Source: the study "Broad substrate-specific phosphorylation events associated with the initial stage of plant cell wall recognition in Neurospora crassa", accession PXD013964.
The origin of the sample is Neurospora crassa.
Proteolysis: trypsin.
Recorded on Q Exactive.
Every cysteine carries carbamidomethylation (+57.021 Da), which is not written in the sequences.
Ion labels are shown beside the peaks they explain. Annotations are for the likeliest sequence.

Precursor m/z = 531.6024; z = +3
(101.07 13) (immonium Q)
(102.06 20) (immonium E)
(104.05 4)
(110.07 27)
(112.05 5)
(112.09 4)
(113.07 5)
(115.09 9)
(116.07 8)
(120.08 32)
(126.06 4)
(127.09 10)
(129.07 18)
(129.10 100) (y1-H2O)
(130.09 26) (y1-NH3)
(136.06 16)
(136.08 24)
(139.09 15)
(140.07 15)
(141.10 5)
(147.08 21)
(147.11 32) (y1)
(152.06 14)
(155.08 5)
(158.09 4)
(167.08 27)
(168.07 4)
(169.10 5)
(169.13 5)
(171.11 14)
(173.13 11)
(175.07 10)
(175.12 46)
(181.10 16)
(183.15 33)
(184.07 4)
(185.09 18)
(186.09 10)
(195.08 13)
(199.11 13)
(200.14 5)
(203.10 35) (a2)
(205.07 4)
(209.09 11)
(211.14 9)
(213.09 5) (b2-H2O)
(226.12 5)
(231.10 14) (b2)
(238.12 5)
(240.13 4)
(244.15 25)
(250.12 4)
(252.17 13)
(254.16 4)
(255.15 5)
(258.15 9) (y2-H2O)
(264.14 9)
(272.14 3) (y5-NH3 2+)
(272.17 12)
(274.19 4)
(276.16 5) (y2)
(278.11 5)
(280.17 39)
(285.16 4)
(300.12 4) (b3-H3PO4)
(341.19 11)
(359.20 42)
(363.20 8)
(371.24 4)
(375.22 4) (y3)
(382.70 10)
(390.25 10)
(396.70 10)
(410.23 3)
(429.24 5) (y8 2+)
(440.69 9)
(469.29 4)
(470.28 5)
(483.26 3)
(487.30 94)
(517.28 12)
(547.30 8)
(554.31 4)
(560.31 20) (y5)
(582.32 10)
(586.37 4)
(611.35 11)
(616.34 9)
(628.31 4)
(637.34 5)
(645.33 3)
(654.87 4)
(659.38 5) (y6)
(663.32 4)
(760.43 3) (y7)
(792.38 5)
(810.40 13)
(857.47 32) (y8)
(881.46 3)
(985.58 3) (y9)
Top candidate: TES[Phospho]PIKPTVGQVEK
Probability correct: 0.98
Could also be: n/a
Modifications: phosphorylation on S3
Theoretical neutral mass: 1591.7859 Da
Mass error: -0.3 ppm
Intensity explained: 26%
Organism: Neurospora crassa